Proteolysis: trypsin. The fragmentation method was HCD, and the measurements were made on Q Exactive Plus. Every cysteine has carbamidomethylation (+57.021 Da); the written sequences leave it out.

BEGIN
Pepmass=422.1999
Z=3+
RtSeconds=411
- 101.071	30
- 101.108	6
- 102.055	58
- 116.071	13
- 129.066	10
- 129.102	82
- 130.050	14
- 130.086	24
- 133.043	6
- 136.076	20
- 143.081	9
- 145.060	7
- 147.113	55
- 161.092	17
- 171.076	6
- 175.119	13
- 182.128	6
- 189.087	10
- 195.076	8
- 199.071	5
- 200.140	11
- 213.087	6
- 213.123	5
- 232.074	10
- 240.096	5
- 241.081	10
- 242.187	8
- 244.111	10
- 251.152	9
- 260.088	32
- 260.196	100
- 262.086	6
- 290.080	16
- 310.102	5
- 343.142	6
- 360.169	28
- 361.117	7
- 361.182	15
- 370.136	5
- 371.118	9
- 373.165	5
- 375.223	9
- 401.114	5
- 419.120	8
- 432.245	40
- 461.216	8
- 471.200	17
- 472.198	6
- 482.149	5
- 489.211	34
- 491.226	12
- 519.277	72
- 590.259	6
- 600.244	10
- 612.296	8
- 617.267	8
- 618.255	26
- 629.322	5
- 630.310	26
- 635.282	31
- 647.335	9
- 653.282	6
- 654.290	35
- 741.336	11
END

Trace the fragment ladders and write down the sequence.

The neutral mass calculated from the precursor m/z 422.1999 and charge 3+ is 1263.578 Da.

y ladder from the C-terminus, baseline water + proton = 19.018:
y1 147.113: +128.095 = K
y2 260.196: +113.083 = L/I
y3 375.223: +115.027 = D
y4 432.245: +57.022 = G
y5 519.277: +87.032 = S
y6 647.335: +128.058 = Q
Taking the last y ion from MH+ leaves 617.25 = a gap (residues unknown)

b series, read from the N-terminus, beginning at a proton (1.007):
b2 200.140: +199.133 = tentatively A + K, order unknown
b3 360.169: +160.029 = C(+57.02)
b4 489.211: +129.042 = E
b5 618.255: +129.044 = E

So far the sequence reads (199.133 Da)CEEQSGDLK, with masses in place of the unread parts. Leu and Ile weigh the same, so both are written L.

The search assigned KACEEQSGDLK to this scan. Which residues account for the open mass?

KA weighs 199.132, for the gap of 199.133.
The peptide's calculated mass is 1263.577 Da.

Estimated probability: 0.99
Peak assignments: 101.071 is Imm-Q; 101.108 is a1; 102.055 is Imm-E; 129.102 is y1-H2O; 130.086 is y1-NH3; 133.043 is Imm-C(cam); 145.060 is internal SG; 147.113 is y1; 182.128 is b2-H2O; 200.140 is b2; 232.074 is internal AC; 242.187 is y2-H2O; 260.088 is internal SGD; 260.196 is y2; 262.086 is internal CE-CO; 290.080 is internal CE; 343.142 is b3-NH3; 360.169 is b3; 361.117 is internal ACE; 375.223 is y3; 401.114 is internal CEE-H2O; 419.120 is internal CEE; 432.245 is y4; 461.216 is a4; 471.200 is b4-H2O; 489.211 is b4; 519.277 is y5; 590.259 is a5; 600.244 is b5-H2O; 618.255 is b5; 629.322 is y6-H2O; 630.310 is y6-NH3; 647.335 is y6